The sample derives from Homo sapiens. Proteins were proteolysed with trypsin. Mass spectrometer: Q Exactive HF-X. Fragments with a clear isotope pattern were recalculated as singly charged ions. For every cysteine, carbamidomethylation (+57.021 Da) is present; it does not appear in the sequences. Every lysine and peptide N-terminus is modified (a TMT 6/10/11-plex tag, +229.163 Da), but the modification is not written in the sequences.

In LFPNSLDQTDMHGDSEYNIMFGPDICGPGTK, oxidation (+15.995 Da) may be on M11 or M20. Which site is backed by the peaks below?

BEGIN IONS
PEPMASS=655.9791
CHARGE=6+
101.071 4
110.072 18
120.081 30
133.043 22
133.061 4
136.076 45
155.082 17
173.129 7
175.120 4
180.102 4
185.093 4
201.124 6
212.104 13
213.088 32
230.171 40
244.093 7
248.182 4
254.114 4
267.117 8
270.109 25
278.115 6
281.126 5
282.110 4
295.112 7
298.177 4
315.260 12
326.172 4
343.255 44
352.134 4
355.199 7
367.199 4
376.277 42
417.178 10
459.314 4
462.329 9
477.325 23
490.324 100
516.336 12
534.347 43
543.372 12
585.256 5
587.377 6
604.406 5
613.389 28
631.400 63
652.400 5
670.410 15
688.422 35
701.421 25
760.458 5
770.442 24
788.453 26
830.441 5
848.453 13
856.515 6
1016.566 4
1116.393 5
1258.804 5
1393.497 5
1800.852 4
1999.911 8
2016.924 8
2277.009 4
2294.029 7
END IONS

The site is M20, that is, LFPNSLDQTDMHGDSEYNIM[Oxidation]FGPDICGPGTK. Compatible with b(14) at 1800.852, b(16) at 2016.924 and b(18) at 2294.029: M20. Not compatible: M11.

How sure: firm, 98%
Matched peaks: immonium Q (101.071), immonium H (110.072), immonium F (120.081), immonium C(cam) (133.043), immonium Y (136.076), internal GP (155.082), internal SL-28 (173.129), internal PD-28 (185.093), internal SL (201.124), internal PN (212.104), internal PD (213.088), tag ion (230.171), internal DQ (244.093), internal M[Oxidation]F-28 (267.117), internal GPD (270.109), internal YN (278.115), internal M[Oxidation]F (295.112), a(1) (315.260), internal PDI (326.172), b(1) (343.255), internal M[Oxidation]FG (352.134), y(1) (376.277), internal FGPD (417.178), y(2)-18 (459.314), a(2) (462.329), y(2) (477.325), b(2) (490.324), y(3)-18 (516.336), y(3) (534.347), b(3) (587.377), y(4)-18 (613.389), y(4) (631.400), y(5)-18 (670.410), y(5) (688.422), b(4) (701.421), a(5) (760.458), b(5)-18 (770.442), b(5) (788.453), y(6)-18 (830.441), y(6) (848.453), b(7) (1016.566), b(14) (1800.852), b(16)-17 (1999.911), b(16) (2016.924), b(18)-17 (2277.009), b(18) (2294.029)